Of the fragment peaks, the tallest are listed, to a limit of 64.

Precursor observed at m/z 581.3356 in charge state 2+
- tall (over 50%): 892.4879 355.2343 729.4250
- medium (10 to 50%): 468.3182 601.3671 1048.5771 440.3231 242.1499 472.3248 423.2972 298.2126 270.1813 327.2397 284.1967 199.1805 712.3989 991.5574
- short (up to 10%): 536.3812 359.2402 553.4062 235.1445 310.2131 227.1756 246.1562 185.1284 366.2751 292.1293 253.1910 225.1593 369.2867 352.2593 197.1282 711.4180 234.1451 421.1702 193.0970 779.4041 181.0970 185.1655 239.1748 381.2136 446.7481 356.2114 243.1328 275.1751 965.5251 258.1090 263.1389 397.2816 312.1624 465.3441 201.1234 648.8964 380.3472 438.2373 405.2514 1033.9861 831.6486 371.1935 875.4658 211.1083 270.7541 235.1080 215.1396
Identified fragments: 246.1562 is y2; 359.2402 is y3; 472.3248 is y4; 601.3671 is y5; 729.4250 is y6; 892.4879 is y7; 446.7481 is y7^2; 991.5574 is y8; 1048.5771 is y9; 270.1813 is b3; 711.4180 is y6-18; 712.3989 is y6-17; 356.2114 is y6-18^2; 875.4658 is y7-17; 438.2373 is y7-17^2; 185.1284 is internal LA; 199.1805 is internal LL-28; 215.1396 is internal EL-28; 227.1756 is internal LL; 235.1445 is internal VY-28; 243.1328 is internal EL; 258.1090 is internal QE; 263.1389 is internal VY; 292.1293 is internal YQ; 298.2126 is internal LLA; 371.1935 is internal QEL; 421.1702 is internal YQE
ID: LGVYQELLAR [confident, 99%]
Modified residues: none | Molecular formula: C53H88N14O15 | Mass error: +1.1 ppm | Share of listed intensity explained: 52% | Bonds covered: 8 of 9 | Protein match: YfhO family protein (CT2205, Q8KAF7) | Protein positions: 569-578 | Species: Chlorobaculum tepidum

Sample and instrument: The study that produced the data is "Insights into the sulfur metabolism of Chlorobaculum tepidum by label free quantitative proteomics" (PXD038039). The biological material was derived from Chlorobaculum tepidum TLS. Experimental condition: material: extracellular sulfur globules; time: 40 hours post incubation. The enzyme used for digestion was trypsin. For these spectra the fragmentation method was HCD.